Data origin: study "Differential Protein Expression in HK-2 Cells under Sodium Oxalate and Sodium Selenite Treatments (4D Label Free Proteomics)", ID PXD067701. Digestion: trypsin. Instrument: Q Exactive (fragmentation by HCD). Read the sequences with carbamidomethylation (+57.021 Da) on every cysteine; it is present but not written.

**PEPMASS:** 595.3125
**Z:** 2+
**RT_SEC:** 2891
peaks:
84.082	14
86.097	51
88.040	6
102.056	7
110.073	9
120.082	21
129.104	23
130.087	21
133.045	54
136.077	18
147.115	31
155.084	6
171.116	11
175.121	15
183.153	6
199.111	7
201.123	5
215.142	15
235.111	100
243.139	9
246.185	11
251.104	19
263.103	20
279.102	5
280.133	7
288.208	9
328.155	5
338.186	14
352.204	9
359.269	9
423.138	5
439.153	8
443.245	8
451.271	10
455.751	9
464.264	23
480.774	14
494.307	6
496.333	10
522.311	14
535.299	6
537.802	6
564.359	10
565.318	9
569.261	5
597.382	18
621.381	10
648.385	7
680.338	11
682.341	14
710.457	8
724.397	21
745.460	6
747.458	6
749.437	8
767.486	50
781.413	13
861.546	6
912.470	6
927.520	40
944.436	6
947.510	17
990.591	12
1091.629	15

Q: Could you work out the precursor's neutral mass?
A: Evaluating 2 × (m/z − 1.00728) gives 1188.610 Da.

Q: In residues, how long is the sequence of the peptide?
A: The peptide is 10 residues long.

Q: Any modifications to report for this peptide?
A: No.

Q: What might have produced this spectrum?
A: DFCGLTHLVK
P(correct): 99%

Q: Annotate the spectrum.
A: 147.115 -> y1 +K, 246.185 -> y2 +V, 359.269 -> y3 +L, 496.333 -> y4 +H, 597.382 -> y5 +T, 710.457 -> y6 +L, 767.486 -> y7 +G, 927.520 -> y8 +C, 464.264 -> y8++, 537.802 -> y9++ +F, 263.103 -> b2 +DF, 423.138 -> b3 +C, 944.436 -> b8, 129.104 -> y1-H2O, 130.087 -> y1-NH3, 455.751 -> y8-NH3++, 88.040 -> a1, 235.111 -> a2, 171.116 -> internal GL, 215.142 -> internal LT, 352.204 -> internal LTH, 451.271 -> internal THLV, 84.082 -> K-NH3 immonium, 86.097 -> L/I immonium, 110.073 -> H immonium, 120.082 -> F immonium, 133.045 -> C(cam) immonium

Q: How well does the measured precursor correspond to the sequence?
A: By calculation the m/z is 595.3053, which means an error of +12.0 ppm.

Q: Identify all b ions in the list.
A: b2, b3 and b8.

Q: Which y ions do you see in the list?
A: y1, y2, y3, y4, y5, y6, y7, y8 and y9.

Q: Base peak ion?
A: That's a2 at m/z 235.111, in other words the first 2 residues (DF), charge 1+, minus CO.